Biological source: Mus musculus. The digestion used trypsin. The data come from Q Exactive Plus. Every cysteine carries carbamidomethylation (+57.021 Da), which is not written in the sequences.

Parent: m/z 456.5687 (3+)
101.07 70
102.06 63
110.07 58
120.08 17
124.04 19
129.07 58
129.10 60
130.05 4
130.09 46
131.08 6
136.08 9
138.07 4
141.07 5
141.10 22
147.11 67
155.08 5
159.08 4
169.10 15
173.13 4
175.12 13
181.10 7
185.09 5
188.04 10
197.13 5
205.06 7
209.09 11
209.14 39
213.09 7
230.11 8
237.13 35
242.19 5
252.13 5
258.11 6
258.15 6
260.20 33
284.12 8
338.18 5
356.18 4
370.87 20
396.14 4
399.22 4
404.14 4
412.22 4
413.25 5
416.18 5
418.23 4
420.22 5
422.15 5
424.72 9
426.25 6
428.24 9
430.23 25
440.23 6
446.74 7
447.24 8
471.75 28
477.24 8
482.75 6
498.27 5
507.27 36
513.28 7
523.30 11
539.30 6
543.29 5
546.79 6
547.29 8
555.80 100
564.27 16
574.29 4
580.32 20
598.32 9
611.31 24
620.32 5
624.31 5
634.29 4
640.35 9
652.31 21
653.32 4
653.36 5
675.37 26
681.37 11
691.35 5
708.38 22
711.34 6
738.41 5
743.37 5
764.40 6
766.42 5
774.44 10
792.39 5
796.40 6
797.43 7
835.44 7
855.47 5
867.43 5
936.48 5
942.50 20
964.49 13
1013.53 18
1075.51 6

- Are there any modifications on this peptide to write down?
  None.

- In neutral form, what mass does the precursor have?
  Multiplying (m/z − 1.00728) by 3 gives a neutral mass of 1366.684 Da.

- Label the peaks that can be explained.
  y1	147.11
y4	430.23
y6	598.32
y8	855.47
y8++	428.24
y9	942.50
y9++	471.75
y10	1013.53
y10++	507.27
y11++	555.80
y11+++	370.87
y12++	620.32
b2	129.07
b3	258.11
b9	867.43
y1-H2O	129.10
y1-NH3	130.09
y2-H2O	258.15
y4-H2O	412.22
y10-H2O++	498.27
y11-H2O++	546.79
y11-NH3++	547.29
y12-H2O++	611.31
b12-NH3	1075.51
a2	101.07
a3	230.11
internal-PGE	284.12
internal-TRPA	426.25
internal-PASTR	513.28
immonium E	102.06

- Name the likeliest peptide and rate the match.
  GAEPASTRPAPGEK 0.99
Probably mixed in: HVTQADLK (2+, m/z 456.25): b2 237.13, y2 260.20, b3 338.18, b6 652.31, y6 675.37, y7 774.44